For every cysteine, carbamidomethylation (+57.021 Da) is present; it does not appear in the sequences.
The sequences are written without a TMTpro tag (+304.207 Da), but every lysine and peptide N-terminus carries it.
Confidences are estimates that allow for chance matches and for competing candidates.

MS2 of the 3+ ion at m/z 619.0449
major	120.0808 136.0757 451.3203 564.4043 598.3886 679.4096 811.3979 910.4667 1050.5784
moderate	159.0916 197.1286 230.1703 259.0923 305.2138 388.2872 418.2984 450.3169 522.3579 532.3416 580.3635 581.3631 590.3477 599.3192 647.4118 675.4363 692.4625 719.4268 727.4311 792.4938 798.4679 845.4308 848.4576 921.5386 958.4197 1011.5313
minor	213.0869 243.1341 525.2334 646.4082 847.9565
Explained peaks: [(451.32, "y1"), (120.08, "F immonium"), (564.40, "y2"), (679.41, "b3"), (1050.58, "b6"), (792.49, "b4"), (921.54, "b5"), (692.46, "y3"), (532.34, "b2"), (305.21, "whole tag"), (259.09, "int EE"), (675.44, "y3-17"), (243.13, "int LE")]
Potential peptides:
1) NLFLEEIQIK, probability 0.98
Molecular formula: C74[13C]14H145N15[15N]4O23; Calculated monoisotopic mass: 1854.1112 Da; Precursor error: +0.9 ppm; Share of listed intensity explained: 55%; Backbone bonds with an ion: 8 of 9; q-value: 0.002; Species: Mus musculus; Specificity: one end was not made by the enzyme; Stretches of unproven order: N1-L2

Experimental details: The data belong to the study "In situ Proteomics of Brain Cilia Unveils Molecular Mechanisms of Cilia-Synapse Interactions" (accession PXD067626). In terms of species, the sample is from Mus musculus. Experimental condition: extract: streptavidin-enriched biotinylated proteins; fraction: fraction 8. Cleavage enzyme: trypsin. Note that fragmentation was by HCD.